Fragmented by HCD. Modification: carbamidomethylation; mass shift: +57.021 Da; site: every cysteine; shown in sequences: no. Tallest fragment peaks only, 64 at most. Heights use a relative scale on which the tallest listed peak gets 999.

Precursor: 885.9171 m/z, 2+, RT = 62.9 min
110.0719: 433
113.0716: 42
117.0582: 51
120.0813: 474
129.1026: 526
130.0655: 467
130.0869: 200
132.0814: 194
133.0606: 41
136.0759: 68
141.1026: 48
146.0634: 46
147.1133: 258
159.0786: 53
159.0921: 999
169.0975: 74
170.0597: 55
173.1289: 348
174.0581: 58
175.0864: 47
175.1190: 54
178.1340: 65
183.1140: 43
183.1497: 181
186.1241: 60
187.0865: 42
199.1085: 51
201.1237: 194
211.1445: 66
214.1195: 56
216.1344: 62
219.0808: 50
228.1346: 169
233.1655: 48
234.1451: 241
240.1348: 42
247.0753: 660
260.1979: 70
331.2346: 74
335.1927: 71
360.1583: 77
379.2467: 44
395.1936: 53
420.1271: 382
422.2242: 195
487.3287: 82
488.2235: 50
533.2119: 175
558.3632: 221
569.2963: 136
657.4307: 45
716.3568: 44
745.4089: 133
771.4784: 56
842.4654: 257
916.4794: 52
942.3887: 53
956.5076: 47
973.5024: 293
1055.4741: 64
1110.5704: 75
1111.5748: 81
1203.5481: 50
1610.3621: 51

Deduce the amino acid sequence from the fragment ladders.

The neutral mass is 1769.820 Da for the 2+ precursor at m/z 885.9171.

y ladder from the C-terminus, baseline water + proton = 19.018:
y1 147.1133: +128.0955 = K
y2 234.1451: +87.0318 = S
y3 335.1927: +101.0476 = T
y4 422.2242: +87.0315 = S
y5 569.2963: +147.0721 = F
y6 716.3568: +147.0605 = F
y8 916.4794: +200.1226 = a gap that could be L/I + S, or T + V
y9 973.5024: +57.0230 = G
y10 1110.5704: +137.0680 = H
The last y ion falls 660.26 short of MH+, which corresponds to an unassigned stretch

The b series is read from the N-terminus and starts from a proton (1.007):
b1 174.0581: +173.0508 = M with the terminal +42.01
b3 420.1271: +246.0690 = a gap that could be D + M
b4 533.2119: +113.0848 = L/I
b 942.3887: +409.1768 = an unassigned stretch
b 1055.4741: +113.0854 = L/I

From b 533.2119, y 1110.5704 and the neutral mass: 128.05 = Q
From b 942.3887, y 916.4794 and the neutral mass: 87.03 = S

Reading, N- to C-terminus: (ac)-M[246.0690]LQHGSLFFSTSK (unresolved stretches are given as masses). Each L may be isoleucine.

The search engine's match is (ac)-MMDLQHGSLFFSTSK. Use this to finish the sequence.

246.0690 Da is MD, whose residues add up to 246.067.
Its calculated mass is 1769.812 Da, and the precursor gives 1769.820.

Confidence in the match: confident
Labelled peaks: 110.0719 is imm(H) | 120.0813 is imm(F) | 129.1026 is y1-H2O+ | 130.0869 is y1-NH3+ | 146.0634 is a1+ | 147.1133 is y1+ | 174.0581 is b1+ | 216.1344 is y2-H2O+ | 234.1451 is y2+ | 335.1927 is y3+ | 360.1583 is int. MDL | 420.1271 is b3+ | 422.2242 is y4+ | 533.2119 is b4+ | 569.2963 is y5+ | 716.3568 is y6+ | 916.4794 is y8+ | 942.3887 is b8+ | 973.5024 is y9+ | 1055.4741 is b9+ | 1110.5704 is y10+ | 1111.5748 is y10+ isotope